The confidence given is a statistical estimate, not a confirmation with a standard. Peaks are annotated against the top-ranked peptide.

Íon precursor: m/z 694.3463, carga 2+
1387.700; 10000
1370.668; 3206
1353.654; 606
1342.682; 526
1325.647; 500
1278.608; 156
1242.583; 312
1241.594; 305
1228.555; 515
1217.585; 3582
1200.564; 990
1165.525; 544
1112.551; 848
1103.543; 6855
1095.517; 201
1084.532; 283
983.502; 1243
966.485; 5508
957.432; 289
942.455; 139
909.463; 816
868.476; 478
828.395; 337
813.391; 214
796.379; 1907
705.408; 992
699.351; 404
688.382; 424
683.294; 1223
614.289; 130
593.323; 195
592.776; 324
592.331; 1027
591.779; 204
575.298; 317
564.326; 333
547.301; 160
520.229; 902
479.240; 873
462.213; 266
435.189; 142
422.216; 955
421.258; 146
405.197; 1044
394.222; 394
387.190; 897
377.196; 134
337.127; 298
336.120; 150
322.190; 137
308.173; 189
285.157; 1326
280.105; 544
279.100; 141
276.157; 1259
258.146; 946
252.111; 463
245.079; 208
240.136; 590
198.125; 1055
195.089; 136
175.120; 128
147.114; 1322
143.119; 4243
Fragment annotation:
m/z 147.114: y(1) +K
m/z 276.157: y(2) +E
m/z 405.197: y(3) +E
m/z 520.229: y(4) +D
m/z 683.294: y(5) +Y
m/z 796.379: y(6) +L
m/z 909.463: y(7) +I
m/z 966.485: y(8) +G
m/z 1103.543: y(9) +H
m/z 1217.585: y(10) +N
m/z 285.157: b(2) +(cam)-IN
m/z 422.216: b(3) +H
m/z 479.240: b(4) +G
m/z 705.408: b(6) +IL
m/z 868.476: b(7) +Y
m/z 983.502: b(8) +D
m/z 1112.551: b(9) +E
m/z 1241.594: b(10) +E
m/z 258.146: y(2)-H2O
m/z 387.190: y(3)-H2O
m/z 1200.564: y(10)-NH3
m/z 462.213: b(4)-NH3
m/z 575.298: b(5)-NH3
m/z 688.382: b(6)-NH3
m/z 1095.517: b(9)-NH3
m/z 143.119: a(1)
m/z 394.222: a(3)
m/z 1387.700: precursor
m/z 195.089: internal HG
m/z 245.079: internal DE
m/z 252.111: internal NH
m/z 279.100: internal YD
m/z 308.173: internal HGI
m/z 421.258: internal HGIL
Ranking:
1. (cam)-INHGILYDEEK (likely, 80%)
Observed mass: 1386.678 Da

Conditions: Source species: Homo sapiens. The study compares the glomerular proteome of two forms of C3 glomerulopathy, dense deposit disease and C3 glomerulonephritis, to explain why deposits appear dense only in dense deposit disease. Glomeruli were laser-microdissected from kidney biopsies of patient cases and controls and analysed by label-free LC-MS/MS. Sample details: material: laser-microdissected glomeruli (FFPE kidney biopsy); clinical group: C3 glomerulonephritis. Enzymatic digestion was performed using trypsin.